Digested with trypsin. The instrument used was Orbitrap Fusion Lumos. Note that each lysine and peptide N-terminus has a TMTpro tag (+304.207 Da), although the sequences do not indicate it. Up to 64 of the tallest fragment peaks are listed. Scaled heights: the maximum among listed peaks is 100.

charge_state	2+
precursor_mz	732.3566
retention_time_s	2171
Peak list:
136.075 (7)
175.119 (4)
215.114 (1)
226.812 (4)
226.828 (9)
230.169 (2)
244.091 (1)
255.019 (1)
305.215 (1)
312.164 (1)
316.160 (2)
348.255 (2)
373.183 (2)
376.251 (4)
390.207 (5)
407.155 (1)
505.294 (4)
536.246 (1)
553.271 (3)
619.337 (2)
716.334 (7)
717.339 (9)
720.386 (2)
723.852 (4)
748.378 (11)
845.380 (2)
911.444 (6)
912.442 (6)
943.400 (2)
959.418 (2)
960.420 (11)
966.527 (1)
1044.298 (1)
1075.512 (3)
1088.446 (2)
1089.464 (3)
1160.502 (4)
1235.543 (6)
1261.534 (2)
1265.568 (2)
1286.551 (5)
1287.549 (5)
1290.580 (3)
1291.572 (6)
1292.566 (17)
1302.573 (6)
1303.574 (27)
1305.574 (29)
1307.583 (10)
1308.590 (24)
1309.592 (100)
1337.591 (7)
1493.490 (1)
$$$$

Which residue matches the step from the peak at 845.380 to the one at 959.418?
Here the gap is 114.038, a match for asparagine (N) with its residue mass of 114.043.

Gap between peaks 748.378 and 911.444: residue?
The separation is 163.066, consistent with tyrosine (Y) at residue mass 163.063.

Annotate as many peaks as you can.
175.119 y1, 390.207 y4, 553.271 y5, 716.334 y6, 845.380 y7, 959.418 y8, 376.251 b1, 505.294 b2, 619.337 b3, 748.378 b4, 911.444 b5, 215.114 y2-NH3, 316.160 y3-NH3, 373.183 y4-NH3, 536.246 y5-NH3, 348.255 a1, 720.386 a4, 723.852 precursor-NH3²⁺, 136.075 imm Y, 305.215 whole tag, 912.442 b5 isotope

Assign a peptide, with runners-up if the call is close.
* AENQ[Deamidated]YYGTGR, probability 99%

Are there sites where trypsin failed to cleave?
Zero missed sites.